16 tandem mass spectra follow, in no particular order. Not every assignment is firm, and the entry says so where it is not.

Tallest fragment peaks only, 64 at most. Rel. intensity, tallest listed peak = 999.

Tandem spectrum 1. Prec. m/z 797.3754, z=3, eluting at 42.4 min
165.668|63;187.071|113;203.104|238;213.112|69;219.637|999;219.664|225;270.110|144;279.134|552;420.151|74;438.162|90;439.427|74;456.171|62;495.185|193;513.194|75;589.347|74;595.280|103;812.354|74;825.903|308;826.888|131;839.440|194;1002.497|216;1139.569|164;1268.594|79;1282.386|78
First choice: [-17.0265]-QGGETGLNPGDIEHYYSPLFGR
Probability correct: 90%
Labelled peaks: 589.347: y(5), 839.440: y(7) +YS, 1002.497: y(8) +Y, 1139.569: y(9) +H, 1268.594: y(10) +E, 825.903: y(14)++, 456.171: b(5), 513.194: b(6) +G, 438.162: b(5)-H2O, 495.185: b(6)-H2O, 270.110: internal-PGD

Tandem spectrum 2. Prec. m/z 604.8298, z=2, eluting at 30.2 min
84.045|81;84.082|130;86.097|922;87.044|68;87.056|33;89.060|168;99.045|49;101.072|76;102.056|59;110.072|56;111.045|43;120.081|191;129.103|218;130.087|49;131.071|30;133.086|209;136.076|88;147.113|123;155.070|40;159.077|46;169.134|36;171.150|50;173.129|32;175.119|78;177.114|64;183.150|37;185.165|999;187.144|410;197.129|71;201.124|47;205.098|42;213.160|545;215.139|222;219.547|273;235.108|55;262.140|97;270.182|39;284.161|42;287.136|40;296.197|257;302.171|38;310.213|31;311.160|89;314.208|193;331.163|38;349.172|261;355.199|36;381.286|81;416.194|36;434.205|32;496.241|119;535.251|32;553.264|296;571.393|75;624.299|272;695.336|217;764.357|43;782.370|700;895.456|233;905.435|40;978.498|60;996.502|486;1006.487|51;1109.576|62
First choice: VLTLSAAGFSDK
Probability correct: 99%
Labelled peaks: 147.113: y(1) +K, 262.140: y(2) +D, 349.172: y(3) +S, 496.241: y(4) +F, 553.264: y(5) +G, 624.299: y(6) +A, 695.336: y(7) +A, 782.370: y(8) +S, 895.456: y(9) +L, 996.502: y(10) +T, 1109.576: y(11) +L, 213.160: b(2) +VL, 314.208: b(3) +T, 129.103: y(1)-H2O, 130.087: y(1)-NH3, 331.163: y(3)-H2O, 535.251: y(5)-H2O, 764.357: y(8)-H2O, 978.498: y(10)-H2O, 296.197: b(3)-H2O, 185.165: a(2), 159.077: internal-SA, 173.129: internal-LS-CO, 187.144: internal-LT-CO, 197.129: internal-LT-H2O, 201.124: internal-LS, 205.098: internal-GF, 215.139: internal-LT, 235.108: internal-FS, 284.161: internal-TLS-H2O, 287.136: internal-SAAG, 302.171: internal-TLS, 84.082: K-NH3 immonium, 86.097: L/I immonium, 120.081: F immonium

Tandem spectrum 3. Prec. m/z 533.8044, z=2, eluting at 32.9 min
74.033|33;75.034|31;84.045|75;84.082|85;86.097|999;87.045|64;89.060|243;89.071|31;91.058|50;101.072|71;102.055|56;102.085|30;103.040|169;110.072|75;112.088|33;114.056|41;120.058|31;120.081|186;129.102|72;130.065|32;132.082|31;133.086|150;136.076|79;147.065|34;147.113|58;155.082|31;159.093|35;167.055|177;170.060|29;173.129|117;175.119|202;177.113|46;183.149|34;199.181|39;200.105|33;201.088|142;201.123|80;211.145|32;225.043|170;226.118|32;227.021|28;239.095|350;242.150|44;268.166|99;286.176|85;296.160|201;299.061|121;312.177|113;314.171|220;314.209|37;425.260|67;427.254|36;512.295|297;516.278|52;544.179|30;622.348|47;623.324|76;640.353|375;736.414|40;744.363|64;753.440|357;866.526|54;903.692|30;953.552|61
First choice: [+42.0106]-ASLLQSLHR
Probability correct: 99%
Labelled peaks: 175.119: y(1) +R, 312.177: y(2) +H, 425.260: y(3) +L, 512.295: y(4) +S, 640.353: y(5) +Q, 753.440: y(6) +L, 866.526: y(7) +L, 953.552: y(8) +S, 114.056: b(1) +[+42.0106]-A, 201.088: b(2) +S, 314.171: b(3) +L, 427.254: b(4) +L, 622.348: y(5)-H2O, 623.324: y(5)-NH3, 736.414: y(6)-NH3, 296.160: b(3)-H2O, 286.176: a(3), 173.129: internal-SL-CO, 201.123: internal-SL, 242.150: internal-LQ, 314.209: internal-SLL, 84.045: Q-NH3 immonium, 86.097: L/I immonium, 101.072: Q immonium, 110.072: H immonium, 112.088: R-NH3 immonium

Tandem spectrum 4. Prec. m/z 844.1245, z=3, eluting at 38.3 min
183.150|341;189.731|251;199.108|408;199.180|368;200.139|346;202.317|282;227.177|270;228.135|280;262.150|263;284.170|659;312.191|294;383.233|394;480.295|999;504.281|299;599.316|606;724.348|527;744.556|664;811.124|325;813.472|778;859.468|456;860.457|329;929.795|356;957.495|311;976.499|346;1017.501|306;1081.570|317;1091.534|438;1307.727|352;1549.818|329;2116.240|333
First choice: TPLAQANDAVLELIMHPHVPVHK
Probability correct: 90%
Labelled peaks: 284.170: y(2) +HK, 480.295: y(4) +PV, 813.472: y(7) +PHV, 1081.570: y(9) +MH, 1307.727: y(11) +LI, 199.108: b(2) +TP, 312.191: b(3) +L, 383.233: b(4) +A, 976.499: b(18)++

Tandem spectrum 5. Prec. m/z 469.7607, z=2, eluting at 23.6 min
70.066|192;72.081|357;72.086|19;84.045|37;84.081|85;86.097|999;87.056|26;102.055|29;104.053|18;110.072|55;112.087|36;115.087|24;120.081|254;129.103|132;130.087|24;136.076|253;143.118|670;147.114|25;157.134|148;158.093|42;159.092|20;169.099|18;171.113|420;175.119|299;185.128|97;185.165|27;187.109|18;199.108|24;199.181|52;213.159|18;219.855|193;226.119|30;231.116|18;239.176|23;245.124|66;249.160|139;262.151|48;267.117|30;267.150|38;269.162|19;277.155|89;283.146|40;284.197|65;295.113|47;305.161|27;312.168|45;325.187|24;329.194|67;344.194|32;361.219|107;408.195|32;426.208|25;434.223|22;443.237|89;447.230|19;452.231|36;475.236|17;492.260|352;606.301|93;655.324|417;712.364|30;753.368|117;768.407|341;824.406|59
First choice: AVLYMVSR
Probability correct: 99%
Labelled peaks: 175.119: y(1) +R, 262.151: y(2) +S, 361.219: y(3) +V, 492.260: y(4) +M, 655.324: y(5) +Y, 768.407: y(6) +L, 171.113: b(2) +AV, 284.197: b(3) +L, 158.093: y(1)-NH3, 245.124: y(2)-NH3, 344.194: y(3)-NH3, 475.236: y(4)-NH3, 143.118: a(2), 169.099: internal-VS-H2O, 185.165: internal-VL-CO, 187.109: internal-VS, 213.159: internal-VL, 231.116: internal-MV, 249.160: internal-LY-CO, 267.117: internal-YM-CO, 277.155: internal-LY, 295.113: internal-YM, 408.195: internal-LYM, 72.081: V immonium, 86.097: L/I immonium, 104.053: M immonium, 112.087: R-NH3 immonium, 136.076: Y immonium

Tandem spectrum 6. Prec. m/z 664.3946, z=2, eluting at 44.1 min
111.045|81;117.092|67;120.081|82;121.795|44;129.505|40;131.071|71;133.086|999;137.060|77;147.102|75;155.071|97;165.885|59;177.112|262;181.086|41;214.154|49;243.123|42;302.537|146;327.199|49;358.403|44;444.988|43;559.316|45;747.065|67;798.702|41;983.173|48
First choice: none found

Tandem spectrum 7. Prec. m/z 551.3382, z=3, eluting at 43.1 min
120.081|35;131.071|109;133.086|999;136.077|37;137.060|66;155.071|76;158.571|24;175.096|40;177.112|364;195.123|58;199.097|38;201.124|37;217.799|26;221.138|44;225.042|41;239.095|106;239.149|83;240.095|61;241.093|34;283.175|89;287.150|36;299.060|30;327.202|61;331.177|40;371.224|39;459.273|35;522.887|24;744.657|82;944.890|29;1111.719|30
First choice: unassigned

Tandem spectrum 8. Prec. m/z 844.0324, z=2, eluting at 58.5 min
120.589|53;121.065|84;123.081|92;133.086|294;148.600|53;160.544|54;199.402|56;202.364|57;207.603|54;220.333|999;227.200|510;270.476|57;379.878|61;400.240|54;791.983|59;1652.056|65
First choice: no confident match

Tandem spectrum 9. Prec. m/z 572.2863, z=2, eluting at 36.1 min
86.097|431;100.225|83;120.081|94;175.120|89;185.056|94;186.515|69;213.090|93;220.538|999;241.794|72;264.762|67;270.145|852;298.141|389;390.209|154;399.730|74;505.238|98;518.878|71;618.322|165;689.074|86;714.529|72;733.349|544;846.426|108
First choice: none found

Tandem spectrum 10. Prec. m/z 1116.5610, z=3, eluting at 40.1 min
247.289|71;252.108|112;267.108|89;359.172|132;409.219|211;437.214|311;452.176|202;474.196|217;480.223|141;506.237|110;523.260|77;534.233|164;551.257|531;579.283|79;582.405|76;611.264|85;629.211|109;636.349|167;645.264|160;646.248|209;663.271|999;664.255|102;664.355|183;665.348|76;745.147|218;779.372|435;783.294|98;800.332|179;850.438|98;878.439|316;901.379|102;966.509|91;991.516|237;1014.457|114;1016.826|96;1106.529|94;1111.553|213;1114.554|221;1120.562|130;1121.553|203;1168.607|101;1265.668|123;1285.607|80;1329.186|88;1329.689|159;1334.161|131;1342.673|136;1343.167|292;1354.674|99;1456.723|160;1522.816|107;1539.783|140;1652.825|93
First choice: unassigned

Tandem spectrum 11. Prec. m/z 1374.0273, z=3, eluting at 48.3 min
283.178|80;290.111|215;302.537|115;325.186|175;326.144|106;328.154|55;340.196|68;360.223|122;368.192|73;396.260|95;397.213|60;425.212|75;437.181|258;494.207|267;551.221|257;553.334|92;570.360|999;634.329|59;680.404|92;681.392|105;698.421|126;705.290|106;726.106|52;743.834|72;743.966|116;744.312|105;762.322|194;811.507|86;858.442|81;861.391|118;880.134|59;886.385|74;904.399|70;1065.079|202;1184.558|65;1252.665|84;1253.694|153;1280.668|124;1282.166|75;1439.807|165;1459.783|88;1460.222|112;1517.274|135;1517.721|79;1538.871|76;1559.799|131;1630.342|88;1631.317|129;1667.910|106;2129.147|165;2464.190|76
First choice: unassigned

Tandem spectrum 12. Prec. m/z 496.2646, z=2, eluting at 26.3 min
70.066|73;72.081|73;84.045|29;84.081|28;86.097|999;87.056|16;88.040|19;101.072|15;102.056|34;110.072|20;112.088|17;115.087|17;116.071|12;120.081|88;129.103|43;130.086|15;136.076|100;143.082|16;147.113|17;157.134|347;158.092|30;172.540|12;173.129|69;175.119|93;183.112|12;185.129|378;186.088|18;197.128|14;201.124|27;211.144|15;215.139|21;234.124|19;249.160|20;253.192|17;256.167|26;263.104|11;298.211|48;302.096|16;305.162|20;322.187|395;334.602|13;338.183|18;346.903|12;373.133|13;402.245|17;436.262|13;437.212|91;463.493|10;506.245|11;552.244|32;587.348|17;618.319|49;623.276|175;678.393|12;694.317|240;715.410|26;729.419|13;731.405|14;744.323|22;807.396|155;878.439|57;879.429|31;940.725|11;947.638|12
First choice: LALAAEEM[+15.9949]K
Probability correct: 65%
Other possibilities: anything else, 35%
Labelled peaks: 147.113: y(1) +K, 552.244: y(4) +EEM[+15.9949], 623.276: y(5) +A, 694.317: y(6) +A, 807.396: y(7) +L, 878.439: y(8) +A, 185.129: b(2) +LA, 298.211: b(3) +L, 129.103: y(1)-H2O, 130.086: y(1)-NH3, 157.134: a(2), 115.087: internal-AA-CO, 143.082: internal-AA, 256.167: internal-ALA, 84.045: E-H2O immonium, 84.081: K-NH3 immonium, 86.097: L/I immonium, 102.056: E immonium

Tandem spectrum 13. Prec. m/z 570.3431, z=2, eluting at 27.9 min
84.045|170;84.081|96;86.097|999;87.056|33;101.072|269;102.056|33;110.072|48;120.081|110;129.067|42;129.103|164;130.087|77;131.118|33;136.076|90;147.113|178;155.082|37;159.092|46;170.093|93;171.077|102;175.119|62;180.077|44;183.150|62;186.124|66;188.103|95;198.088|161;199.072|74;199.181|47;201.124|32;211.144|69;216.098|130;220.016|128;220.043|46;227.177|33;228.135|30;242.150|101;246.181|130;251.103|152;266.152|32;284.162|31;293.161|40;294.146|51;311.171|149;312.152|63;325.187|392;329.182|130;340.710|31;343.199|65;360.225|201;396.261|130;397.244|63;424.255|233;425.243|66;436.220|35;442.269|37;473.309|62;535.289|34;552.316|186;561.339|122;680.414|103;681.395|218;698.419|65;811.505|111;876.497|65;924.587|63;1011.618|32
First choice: no peptide assigned

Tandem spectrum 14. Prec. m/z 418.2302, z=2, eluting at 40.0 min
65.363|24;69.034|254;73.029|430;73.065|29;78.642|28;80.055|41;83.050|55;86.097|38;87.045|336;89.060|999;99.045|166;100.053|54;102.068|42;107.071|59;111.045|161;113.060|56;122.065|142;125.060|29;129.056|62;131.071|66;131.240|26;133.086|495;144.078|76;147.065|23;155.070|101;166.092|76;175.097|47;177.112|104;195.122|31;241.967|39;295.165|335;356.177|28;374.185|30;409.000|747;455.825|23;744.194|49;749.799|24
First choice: unassigned

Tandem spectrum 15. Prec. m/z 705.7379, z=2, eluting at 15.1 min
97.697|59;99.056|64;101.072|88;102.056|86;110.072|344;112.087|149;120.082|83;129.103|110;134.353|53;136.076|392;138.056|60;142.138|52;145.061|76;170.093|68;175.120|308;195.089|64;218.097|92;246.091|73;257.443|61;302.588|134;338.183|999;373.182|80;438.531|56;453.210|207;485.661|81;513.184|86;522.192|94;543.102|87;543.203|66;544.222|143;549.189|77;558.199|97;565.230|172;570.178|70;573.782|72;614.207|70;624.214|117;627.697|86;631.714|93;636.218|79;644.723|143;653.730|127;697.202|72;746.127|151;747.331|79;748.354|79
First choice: not identified

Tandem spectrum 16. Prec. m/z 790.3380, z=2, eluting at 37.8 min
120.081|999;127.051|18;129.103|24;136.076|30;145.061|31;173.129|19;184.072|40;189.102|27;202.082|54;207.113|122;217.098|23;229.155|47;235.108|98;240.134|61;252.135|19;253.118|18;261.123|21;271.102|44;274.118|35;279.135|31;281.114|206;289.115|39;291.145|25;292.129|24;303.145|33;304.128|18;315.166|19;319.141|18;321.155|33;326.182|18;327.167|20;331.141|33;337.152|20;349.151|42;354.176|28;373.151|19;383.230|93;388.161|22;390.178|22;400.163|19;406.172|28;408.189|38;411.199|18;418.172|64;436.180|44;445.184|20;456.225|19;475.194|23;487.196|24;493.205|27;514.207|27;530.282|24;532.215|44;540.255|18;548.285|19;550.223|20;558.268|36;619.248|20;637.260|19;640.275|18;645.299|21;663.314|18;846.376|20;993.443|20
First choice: no reliable match

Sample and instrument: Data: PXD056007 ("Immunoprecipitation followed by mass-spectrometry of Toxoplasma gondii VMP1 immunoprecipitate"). The sample was sourced from Toxoplasma gondii RH. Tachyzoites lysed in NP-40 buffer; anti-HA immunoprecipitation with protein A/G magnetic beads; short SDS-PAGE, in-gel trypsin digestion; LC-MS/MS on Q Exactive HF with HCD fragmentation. Experimental condition: strain: RH TIR1; material: tachyzoites grown in human foreskin fibroblasts; genotype: parental (RHTIR1); treatment: no auxin (IAA); time: 48 h post-infection; extract: anti-HA immunoprecipitate. The digestion used trypsin. Instrument: Q Exactive HF, HCD.